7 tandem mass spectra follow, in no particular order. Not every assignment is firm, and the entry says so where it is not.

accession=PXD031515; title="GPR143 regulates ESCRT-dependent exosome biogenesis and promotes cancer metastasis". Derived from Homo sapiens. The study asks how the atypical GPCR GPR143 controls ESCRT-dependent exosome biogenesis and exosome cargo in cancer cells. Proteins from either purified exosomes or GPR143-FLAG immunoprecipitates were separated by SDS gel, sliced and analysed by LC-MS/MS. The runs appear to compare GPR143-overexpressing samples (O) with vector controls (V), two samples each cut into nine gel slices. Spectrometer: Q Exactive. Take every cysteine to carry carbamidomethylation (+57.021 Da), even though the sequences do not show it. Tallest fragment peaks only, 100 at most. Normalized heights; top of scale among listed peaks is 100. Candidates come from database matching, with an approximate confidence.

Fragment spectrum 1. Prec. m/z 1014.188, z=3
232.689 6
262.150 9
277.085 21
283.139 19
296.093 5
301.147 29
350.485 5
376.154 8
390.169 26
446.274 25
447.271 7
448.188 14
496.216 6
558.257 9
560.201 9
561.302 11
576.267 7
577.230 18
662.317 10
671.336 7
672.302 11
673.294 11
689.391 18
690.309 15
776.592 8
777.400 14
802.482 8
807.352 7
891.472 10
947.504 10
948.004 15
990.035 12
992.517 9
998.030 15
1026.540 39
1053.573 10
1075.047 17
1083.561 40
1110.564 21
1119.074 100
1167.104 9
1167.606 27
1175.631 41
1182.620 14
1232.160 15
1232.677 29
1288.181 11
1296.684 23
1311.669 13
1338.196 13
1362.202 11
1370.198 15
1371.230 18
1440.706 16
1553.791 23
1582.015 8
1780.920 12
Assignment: NSVM(ox)ELIANGTLNILEEENHIKDALSR via the M+1 peak (very strong, 99%)
Peak identities: 262.150 y2+, 277.085 internal M(ox)E, 283.139 b3-H2O+, 301.147 b3+, 376.154 internal VM(ox)E, 390.169 internal M(ox)EL, 446.274 y4+, 447.271 y4+ isotope, 448.188 b4+, 560.201 b5-NH3+, 561.302 y5+, 577.230 b5+, 662.317 a6+, 672.302 b6-H2O+, 673.294 b6-NH3+, 689.391 y6+, 690.309 b6+, 777.400 y13++, 802.482 y7+, 947.504 y16++, 948.004 y16++ isotope, 992.517 prec-CH4SO+++, 998.030 y17++, 1026.540 y18++, 1053.573 y9+, 1075.047 y19-NH3++, 1083.561 y19++, 1119.074 y20++, 1175.631 y21++, 1182.620 y10+, 1232.160 y22++, 1232.677 y22++ isotope, 1288.181 y23-NH3++, 1296.684 y23++, 1311.669 y11+, 1338.196 y24-CH4SO++, 1370.198 y24++, 1440.706 y12+, 1553.791 y13+, 1780.920 y15+

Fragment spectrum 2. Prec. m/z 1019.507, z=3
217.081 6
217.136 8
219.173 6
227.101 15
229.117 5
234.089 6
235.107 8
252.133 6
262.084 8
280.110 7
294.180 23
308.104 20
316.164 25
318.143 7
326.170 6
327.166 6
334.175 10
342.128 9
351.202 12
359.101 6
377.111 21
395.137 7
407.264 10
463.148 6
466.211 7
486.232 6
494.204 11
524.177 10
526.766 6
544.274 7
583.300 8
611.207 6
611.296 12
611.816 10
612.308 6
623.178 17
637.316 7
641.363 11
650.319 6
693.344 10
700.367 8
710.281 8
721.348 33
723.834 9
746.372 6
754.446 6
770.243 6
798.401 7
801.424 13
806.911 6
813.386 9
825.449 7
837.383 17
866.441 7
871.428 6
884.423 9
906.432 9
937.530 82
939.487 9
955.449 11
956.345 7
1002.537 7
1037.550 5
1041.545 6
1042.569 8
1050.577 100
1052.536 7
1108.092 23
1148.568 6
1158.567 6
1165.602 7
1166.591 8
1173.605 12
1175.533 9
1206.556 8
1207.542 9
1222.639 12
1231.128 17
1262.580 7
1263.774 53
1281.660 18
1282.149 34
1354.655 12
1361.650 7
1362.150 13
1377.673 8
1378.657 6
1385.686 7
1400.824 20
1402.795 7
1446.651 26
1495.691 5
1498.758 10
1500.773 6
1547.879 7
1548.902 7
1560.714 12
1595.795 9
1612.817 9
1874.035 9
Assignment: VSFCTDMDPEPQTFHPVLSLLSFLFK via the M+1 peak (very strong, 99%)
Peak identities: 217.081 internal TD, 227.101 internal PE, 234.089 internal CT-CO, 235.107 internal SF, 262.084 internal CT, 280.110 internal FC-CO, 294.180 y2+, 308.104 internal FC, 316.164 b3-H2O+, 327.166 internal PQT, 334.175 b3+, 342.128 internal DPE, 359.101 internal CTD-H2O, 377.111 internal CTD, 395.137 internal SFC, 407.264 y3+, 463.148 internal TDMD, 466.211 a4+, 494.204 b4+, 524.177 internal FCTD, 611.296 internal PQTFH, 612.308 internal PQTFH isotope, 641.363 y5+, 710.281 b6+, 754.446 y6+, 937.530 y16++, 956.345 b8+, 1050.577 y18++, 1108.092 y19++, 1173.605 y20++, 1231.128 y21++, 1263.774 y11+, 1281.660 y22++, 1282.149 y22++ isotope, 1361.650 y23++, 1362.150 y23++ isotope, 1400.824 y12+, 1547.879 y13+, 1548.902 y13+ isotope, 1874.035 y16+

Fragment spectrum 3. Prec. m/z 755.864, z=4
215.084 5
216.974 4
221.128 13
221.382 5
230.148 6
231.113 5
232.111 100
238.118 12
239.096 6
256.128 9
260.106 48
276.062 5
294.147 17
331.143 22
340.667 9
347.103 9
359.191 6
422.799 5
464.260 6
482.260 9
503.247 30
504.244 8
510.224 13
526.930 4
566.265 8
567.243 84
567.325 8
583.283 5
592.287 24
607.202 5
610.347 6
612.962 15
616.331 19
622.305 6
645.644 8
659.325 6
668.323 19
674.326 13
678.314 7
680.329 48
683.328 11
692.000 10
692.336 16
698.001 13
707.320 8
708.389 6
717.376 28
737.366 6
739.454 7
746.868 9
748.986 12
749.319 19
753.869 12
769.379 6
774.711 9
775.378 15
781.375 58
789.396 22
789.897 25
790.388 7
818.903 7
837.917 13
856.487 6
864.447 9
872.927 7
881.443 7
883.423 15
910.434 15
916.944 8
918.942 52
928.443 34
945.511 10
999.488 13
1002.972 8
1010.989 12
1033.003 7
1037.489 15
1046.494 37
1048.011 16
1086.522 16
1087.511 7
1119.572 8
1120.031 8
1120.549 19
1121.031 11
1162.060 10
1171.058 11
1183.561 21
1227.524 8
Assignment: CVACDASKPTHKPIAEAPSAFTLGSEM(ox)K via the M+1 peak (very strong, 99%)
Peak identities: 230.148 y2-CH4SO+, 232.111 a2+, 238.118 internal APS-H2O, 256.128 internal APS, 260.106 b2+, 276.062 internal CD, 294.147 y2+, 331.143 b3+, 340.667 y6++, 347.103 internal ACD, 359.191 y3-CH4SO+, 464.260 internal KPTH, 482.260 internal PIAEA, 503.247 y5-CH4SO+, 504.244 internal PSAFT, 510.224 y4+, 567.243 y5+, 583.283 y11-H2O++, 592.287 y11++, 612.962 b17+++, 616.331 y6-CH4SO+, 674.326 b19+++, 678.314 b12++, 680.329 y6+, 683.328 y13-H2O++, 698.001 b20+++, 717.376 y7-CH4SO+, 775.378 y15-H2O++, 781.375 y7+, 818.903 b15++, 864.447 y8-CH4SO+, 883.423 b16++, 910.434 y8-H2O+, 918.942 b17++, 928.443 y8+, 999.488 y9+, 1010.989 b19++, 1037.489 b20-H2O++, 1046.494 b20++, 1086.522 y10+, 1087.511 y10+ isotope, 1119.572 y21-H2O++, 1120.031 b21++, 1120.549 b21++ isotope, 1183.561 y11+, 1227.524 b11+

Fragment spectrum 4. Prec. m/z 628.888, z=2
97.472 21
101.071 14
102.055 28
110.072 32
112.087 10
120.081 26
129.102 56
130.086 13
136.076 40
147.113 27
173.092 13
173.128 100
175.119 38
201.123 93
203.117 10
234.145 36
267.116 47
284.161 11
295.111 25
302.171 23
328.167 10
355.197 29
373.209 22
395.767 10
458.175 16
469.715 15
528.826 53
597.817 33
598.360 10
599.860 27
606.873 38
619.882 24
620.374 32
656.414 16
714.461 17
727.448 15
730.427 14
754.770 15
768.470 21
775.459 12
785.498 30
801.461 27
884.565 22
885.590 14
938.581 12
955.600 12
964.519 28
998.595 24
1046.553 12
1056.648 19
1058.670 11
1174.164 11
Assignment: unidentified

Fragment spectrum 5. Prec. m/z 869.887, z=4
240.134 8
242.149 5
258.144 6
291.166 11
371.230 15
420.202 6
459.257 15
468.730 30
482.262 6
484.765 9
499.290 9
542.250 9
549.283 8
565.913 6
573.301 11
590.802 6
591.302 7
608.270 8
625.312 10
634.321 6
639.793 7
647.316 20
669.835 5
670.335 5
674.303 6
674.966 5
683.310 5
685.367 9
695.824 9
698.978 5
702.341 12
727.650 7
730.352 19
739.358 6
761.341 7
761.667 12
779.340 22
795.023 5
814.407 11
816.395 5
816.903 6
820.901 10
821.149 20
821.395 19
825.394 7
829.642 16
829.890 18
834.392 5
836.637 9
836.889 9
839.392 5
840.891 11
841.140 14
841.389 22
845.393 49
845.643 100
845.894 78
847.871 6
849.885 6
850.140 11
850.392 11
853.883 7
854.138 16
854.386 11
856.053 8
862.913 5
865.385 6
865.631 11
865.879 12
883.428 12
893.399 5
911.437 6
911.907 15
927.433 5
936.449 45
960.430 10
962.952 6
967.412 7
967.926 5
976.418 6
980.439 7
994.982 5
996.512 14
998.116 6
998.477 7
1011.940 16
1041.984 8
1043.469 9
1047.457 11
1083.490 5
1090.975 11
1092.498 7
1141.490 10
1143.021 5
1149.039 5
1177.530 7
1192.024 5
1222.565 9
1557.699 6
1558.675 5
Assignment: KEIQWES(ph)LTTSAAEGAHPS(ph)PLM(ox)PHENPASGK (strong, 95%)
Peak identities: 240.134 b2-H2O+, 242.149 internal IQ, 258.144 b2+, 291.166 y3+, 371.230 b3+, 420.202 y8++, 459.257 y5+, 468.730 y9++, 482.262 b4-NH3+, 499.290 b4+, 542.250 y10++, 549.283 b9-H3PO4++, 573.301 y6+, 608.270 y17+++, 639.793 b10-H2O++, 647.316 y12++, 674.966 y19+++, 683.310 b11-H2O++, 685.367 b5+, 702.341 y7+, 727.650 y21+++, 730.352 y14-H3PO4++, 761.341 y22+++, 761.667 y22+++ isotope, 779.340 y14++, 795.023 y23+++, 814.407 b6+, 821.395 y8-H2O+, 834.392 y16-H3PO4++, 839.392 y8+, 845.393 prec-H3PO4++++, 845.643 prec-H3PO4++++ isotope, 845.894 prec-H3PO4++++ 2nd isotope, 847.871 y15++, 853.883 prec-CH4SO++++, 854.138 prec-CH4SO++++ isotope, 854.386 prec-CH4SO++++ 2nd isotope, 862.913 y17-H3PO4++, 865.385 prec-H2O++++, 865.631 prec-NH3++++, 865.879 prec-NH3++++ isotope, 883.428 b7-H3PO4+, 911.437 b17-H3PO4++, 911.907 y17++, 927.433 y18-H3PO4++, 936.449 y9+, 960.430 b17++, 962.952 y19-H3PO4++, 967.412 y18-H2O++, 967.926 y18-H2O++ isotope, 976.418 y18++, 996.512 b8-H3PO4+, 998.477 y20-H3PO4++, 1011.940 y19++, 1041.984 y21-H3PO4++, 1043.469 b19-H3PO4++, 1047.457 y20++, 1083.490 y10+, 1090.975 y21++, 1141.490 y22++, 1143.021 y23-H3PO4++, 1177.530 b9-H2O+, 1192.024 y23++, 1557.699 y14+

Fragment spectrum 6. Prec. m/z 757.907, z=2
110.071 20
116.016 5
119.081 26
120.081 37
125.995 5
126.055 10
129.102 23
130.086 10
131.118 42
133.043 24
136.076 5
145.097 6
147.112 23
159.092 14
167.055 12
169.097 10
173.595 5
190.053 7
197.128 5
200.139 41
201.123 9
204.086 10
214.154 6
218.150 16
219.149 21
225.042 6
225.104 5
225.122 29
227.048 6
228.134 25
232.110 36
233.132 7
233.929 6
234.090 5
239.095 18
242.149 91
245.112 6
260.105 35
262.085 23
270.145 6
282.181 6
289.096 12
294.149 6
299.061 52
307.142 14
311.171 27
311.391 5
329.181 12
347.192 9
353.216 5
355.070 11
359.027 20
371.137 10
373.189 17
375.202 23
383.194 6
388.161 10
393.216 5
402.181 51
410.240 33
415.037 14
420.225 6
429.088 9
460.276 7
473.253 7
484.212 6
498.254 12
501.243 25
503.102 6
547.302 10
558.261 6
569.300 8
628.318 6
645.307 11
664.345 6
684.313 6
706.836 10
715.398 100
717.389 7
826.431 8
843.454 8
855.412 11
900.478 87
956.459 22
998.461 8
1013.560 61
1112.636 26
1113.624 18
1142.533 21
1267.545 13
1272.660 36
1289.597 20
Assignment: LQCVLGQPASLEAK via the M+1 peak (very strong, 99%)
Peak identities: 129.102 y1-H2O+, 130.086 y1-NH3+, 133.043 imm. C(cam), 147.112 y1+, 200.139 y2-H2O+, 201.123 y2-NH3+, 214.154 a2+, 218.150 y2+, 225.122 b2-NH3+, 242.149 b2+, 329.181 y3-H2O+, 347.192 y3+, 373.189 internal CVL, 388.161 internal QCV, 402.181 b3+, 460.276 y4+, 473.253 a4+, 498.254 internal PASLE, 501.243 b4+, 547.302 y5+, 569.300 internal PASLEA, 628.318 y12-NH3++, 715.398 y7+, 826.431 y8-NH3+, 843.454 y8+, 900.478 y9+, 1013.560 y10+, 1112.636 y11+, 1113.624 y11+ isotope, 1272.660 y12+

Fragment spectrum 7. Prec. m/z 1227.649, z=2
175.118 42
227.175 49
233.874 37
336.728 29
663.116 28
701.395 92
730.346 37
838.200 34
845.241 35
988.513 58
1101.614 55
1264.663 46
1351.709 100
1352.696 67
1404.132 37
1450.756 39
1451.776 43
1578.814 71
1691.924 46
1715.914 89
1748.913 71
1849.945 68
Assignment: LLFCATGLQVSYLTWGVLQER (very strong, 99%)
Peak identities: 175.118 y1+, 227.175 b2+, 701.395 y6+, 988.513 y8+, 1101.614 y9+, 1264.663 y10+, 1351.709 y11+, 1352.696 y11+ isotope, 1450.756 y12+, 1451.776 y12+ isotope, 1578.814 y13+, 1691.924 y14+, 1748.913 y15+, 1849.945 y16+